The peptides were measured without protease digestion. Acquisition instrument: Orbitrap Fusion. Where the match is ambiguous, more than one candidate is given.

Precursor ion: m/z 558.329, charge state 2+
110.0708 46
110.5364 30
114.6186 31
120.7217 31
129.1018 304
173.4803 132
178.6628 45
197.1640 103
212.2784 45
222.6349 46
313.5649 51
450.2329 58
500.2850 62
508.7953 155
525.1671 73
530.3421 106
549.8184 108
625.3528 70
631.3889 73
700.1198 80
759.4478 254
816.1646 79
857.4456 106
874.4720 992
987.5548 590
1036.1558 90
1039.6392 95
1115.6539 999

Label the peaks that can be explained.
530.34 [y4]; 631.39 [y5]; 759.45 [y6]; 874.47 [y7]; 987.55 [y8]; 857.45 [y7-17]; 549.82 [precursor-17(2+)]; 1115.65 [precursor]

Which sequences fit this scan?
{"KIDQTQRKV": "99%"}